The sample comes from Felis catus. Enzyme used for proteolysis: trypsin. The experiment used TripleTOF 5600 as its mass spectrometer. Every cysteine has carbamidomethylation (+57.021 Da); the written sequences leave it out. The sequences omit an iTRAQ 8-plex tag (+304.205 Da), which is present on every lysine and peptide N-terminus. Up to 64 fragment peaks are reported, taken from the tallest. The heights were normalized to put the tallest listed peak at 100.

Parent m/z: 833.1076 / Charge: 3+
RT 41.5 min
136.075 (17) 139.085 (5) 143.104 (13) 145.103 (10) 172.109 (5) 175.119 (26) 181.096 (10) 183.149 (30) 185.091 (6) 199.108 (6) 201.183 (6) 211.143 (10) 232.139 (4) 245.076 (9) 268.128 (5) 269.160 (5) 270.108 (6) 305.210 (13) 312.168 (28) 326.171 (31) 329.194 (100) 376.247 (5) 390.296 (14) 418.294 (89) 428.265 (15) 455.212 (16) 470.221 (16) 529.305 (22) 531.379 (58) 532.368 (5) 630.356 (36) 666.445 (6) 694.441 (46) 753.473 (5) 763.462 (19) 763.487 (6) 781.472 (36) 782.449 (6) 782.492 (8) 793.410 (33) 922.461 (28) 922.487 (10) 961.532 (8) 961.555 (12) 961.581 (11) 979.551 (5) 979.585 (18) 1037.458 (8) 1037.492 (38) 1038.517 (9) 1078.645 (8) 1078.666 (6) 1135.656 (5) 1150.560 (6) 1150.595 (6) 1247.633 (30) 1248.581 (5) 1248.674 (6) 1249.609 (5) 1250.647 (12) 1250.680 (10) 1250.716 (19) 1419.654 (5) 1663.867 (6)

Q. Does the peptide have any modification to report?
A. No modification to report.

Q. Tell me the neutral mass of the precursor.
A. Result 2496.301 Da; calc: (m/z − 1.00728) × 3.

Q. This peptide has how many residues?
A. 20 amino acid residues.

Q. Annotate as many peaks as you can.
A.
y3: 329.19
b1: 418.29
b2: 531.38
b3: 694.44
y9: 1037.49
y6: 630.36
b4: 781.47
y7: 793.41
int DPI: 326.17
y11: 1247.63
int PI-CO: 183.15
y8: 922.46
y3-NH3: 312.17
y1: 175.12
y5: 529.31
b4-H2O: 763.46
b6: 979.59
imm. Y: 136.08
int PTVGD: 470.22
int PIDE: 455.21
y4: 428.27
a1: 390.30
tag ion: 305.21
b6-H2O: 961.56
b9: 1250.68
int PI: 211.14
int PT-H2O: 181.10
int DE: 245.08
b7: 1078.65
y10: 1150.56
int SP: 185.09
int PT: 199.11
int GDP: 270.11
a3: 666.45
y13: 1419.65
a4: 753.47
b8: 1135.66
y2: 232.14

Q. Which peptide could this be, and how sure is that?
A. IIYSPTVGDPIDEYTTVPGR
Estimated confidence: very high, 99%